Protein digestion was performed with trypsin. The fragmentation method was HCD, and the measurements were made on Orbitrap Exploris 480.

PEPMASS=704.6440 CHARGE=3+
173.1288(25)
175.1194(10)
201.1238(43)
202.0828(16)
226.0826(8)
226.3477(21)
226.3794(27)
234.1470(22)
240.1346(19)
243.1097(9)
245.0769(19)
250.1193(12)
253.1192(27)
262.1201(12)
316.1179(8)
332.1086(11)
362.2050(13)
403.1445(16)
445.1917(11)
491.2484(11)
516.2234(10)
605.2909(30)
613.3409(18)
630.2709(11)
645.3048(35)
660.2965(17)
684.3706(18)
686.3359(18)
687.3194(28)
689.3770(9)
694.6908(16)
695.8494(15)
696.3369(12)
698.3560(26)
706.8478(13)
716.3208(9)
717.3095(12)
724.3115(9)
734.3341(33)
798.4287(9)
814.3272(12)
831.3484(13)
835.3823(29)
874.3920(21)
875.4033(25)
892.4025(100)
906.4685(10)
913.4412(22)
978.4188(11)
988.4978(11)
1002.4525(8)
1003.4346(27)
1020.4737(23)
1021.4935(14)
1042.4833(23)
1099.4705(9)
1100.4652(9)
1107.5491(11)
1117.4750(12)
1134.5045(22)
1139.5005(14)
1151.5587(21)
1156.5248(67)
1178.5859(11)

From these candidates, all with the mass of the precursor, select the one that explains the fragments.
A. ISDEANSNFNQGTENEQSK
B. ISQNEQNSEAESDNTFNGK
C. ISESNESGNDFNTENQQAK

ISDEANSNFNQGTENEQSK, option A. Match counts for b and y ions: 15 for A, 1 for B and 2 for C.

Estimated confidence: very high
Ions assigned:
234.1470: y2
362.2050: y3
491.2484: y4
605.2909: y5
734.3341: y6
835.3823: y7
892.4025: y8
1020.4737: y9
1134.5045: y10
201.1238: b2
445.1917: b4
630.2709: b6
717.3095: b7
831.3484: b8
978.4188: b9
716.3208: y6-H2O
874.3920: y8-H2O
1002.4525: y9-H2O
1003.4346: y9-NH3
1117.4750: y10-NH3
814.3272: b8-NH3
173.1288: a2
202.0828: internal NS
243.1097: internal NQ
245.0769: internal DE
262.1201: internal NF
332.1086: internal SDE
403.1445: internal SDEA